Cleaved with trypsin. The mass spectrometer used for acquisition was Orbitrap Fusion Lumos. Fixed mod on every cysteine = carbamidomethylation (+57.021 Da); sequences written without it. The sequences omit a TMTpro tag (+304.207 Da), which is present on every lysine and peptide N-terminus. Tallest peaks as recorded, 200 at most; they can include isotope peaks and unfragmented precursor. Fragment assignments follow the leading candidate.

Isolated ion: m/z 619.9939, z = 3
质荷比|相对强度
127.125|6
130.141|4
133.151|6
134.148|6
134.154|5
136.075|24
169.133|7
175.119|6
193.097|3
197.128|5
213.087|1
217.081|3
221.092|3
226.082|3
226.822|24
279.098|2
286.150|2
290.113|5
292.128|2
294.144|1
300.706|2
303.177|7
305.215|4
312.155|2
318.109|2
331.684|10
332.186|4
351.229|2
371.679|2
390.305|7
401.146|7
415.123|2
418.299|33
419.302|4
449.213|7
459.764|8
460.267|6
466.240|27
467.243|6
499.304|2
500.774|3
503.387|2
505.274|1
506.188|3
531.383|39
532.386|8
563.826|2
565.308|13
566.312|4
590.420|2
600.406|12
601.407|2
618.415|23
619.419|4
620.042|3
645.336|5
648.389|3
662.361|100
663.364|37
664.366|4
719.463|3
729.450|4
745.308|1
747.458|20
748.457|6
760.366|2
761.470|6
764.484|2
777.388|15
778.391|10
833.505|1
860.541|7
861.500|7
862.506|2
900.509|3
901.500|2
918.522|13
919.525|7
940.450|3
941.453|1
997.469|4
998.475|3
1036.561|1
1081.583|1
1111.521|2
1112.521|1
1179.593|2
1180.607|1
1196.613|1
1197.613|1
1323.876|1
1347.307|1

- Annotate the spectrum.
  175.12 y1 | 303.18 y3 | 466.24 y4 | 565.31 y5 | 662.36 y6 | 331.68 y6(2+) | 777.39 y7 | 940.45 y8 | 997.47 y9 | 1111.52 y10 | 418.30 b1 | 531.38 b2 | 747.46 b4 | 861.50 b5 | 918.52 b6 | 1081.58 b7 | 1196.61 b8 | 286.15 y3-17 | 449.21 y4-17 | 645.34 y6-17 | 760.37 y7-17 | 600.41 b3-18 | 729.45 b4-18 | 900.51 b6-18 | 901.50 b6-17 | 1179.59 b8-17 | 390.31 a1 | 503.39 a2 | 590.42 a3 | 719.46 a4 | 833.51 a5 | 169.13 int. PV-28 | 193.10 int. GY-28 | 197.13 int. PV | 213.09 int. DP | 217.08 int. SE | 221.09 int. GY | 279.10 int. YD | 292.13 int. YGA | 312.16 int. DPV | 136.08 imm Y | 305.22 cleaved tag | 127.13 tag reporter | 130.14 tag reporter | 133.15 tag reporter | 134.15 tag reporter | 134.15 tag reporter | 332.19 y6(2+) iso1 | 419.30 b1 iso1 | 467.24 y4 iso1 | 532.39 b2 iso1 | 566.31 y5 iso1 | 601.41 b3-18 iso1 | 663.36 y6 iso1 | 664.37 y6 iso2 | 748.46 b4 iso1 | 778.39 y7 iso1 | 862.51 b5 iso1 | 919.53 b6 iso1 | 941.45 y8 iso1 | 998.48 y9 iso1 | 1112.52 y10 iso1 | 1180.61 b8-17 iso1 | 1197.61 b8 iso1

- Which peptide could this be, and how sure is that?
  LLSENGYDPVYGAR, 99%

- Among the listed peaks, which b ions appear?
  b1, b2, b4, b5, b6, b7 and b8.

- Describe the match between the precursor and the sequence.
  Theory gives m/z 619.9937; the error is then +0.3 ppm.

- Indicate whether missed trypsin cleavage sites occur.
  No site was missed.

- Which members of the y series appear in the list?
  y1, y3, y4, y5, y6, y7, y8, y9 and y10.